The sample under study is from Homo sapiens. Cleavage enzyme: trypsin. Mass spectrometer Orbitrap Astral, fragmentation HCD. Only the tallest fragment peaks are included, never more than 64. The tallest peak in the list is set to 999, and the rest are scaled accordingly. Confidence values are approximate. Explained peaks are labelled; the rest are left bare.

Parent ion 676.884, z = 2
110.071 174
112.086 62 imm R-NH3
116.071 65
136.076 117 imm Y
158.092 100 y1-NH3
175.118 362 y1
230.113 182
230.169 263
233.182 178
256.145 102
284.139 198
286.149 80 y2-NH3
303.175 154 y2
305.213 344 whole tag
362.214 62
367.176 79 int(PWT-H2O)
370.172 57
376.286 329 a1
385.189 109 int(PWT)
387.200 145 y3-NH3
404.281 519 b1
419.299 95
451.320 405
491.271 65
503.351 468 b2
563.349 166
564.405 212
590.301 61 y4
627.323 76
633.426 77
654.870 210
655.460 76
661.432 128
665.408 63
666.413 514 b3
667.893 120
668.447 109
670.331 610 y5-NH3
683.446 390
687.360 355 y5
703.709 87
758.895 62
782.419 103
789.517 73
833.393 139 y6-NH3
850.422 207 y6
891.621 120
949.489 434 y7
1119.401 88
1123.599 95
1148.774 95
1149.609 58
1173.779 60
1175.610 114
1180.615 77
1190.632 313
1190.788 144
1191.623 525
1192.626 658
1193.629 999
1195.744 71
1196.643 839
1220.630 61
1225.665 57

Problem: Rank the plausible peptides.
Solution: (tmtpro)-VVYPWTQR
Assignment confidence: near certain, 99%

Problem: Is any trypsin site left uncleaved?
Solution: Zero.

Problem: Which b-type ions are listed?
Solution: b1, b2 and b3.